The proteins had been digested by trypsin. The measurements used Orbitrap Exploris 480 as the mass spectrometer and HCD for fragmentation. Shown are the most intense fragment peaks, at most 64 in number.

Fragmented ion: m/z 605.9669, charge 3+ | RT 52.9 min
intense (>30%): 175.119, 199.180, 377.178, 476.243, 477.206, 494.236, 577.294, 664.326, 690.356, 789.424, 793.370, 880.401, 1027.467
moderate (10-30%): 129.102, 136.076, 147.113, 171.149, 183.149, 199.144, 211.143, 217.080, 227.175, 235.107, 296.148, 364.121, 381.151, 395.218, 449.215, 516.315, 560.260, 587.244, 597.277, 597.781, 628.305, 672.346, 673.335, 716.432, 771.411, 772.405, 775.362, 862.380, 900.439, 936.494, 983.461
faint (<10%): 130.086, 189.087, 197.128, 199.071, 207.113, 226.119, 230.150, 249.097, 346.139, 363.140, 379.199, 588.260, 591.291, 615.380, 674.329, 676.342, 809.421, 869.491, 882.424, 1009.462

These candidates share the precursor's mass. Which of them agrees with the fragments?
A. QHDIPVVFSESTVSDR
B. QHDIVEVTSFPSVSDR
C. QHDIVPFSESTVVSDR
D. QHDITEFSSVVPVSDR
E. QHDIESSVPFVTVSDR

It's A: QHDIPVVFSESTVSDR.

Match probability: 0.99
Interpreted peaks:
ion	m/z
int. VV-CO	171.15
y1	175.12
int. IP-CO	183.15
int. ST	189.09
int. PV	197.13
int. SE-H2O	199.07
int. VV	199.14
int. FS-CO	207.11
int. IP	211.14
int. SE	217.08
int. FS	235.11
b2-NH3	249.10
b5²⁺	296.15
b3-H2O	363.14
y3	377.18
b3	381.15
b7²⁺	395.22
y4	476.24
b4-NH3	477.21
b4	494.24
y5	577.29
b5	591.29
y6	664.33
b6-H2O	672.35
b6-NH3	673.34
b6	690.36
b7-H2O	771.41
b7-NH3	772.41
y7-H2O	775.36
b7	789.42
y7	793.37
y8	880.40
b8	936.49
y9-H2O	1009.46
y9	1027.47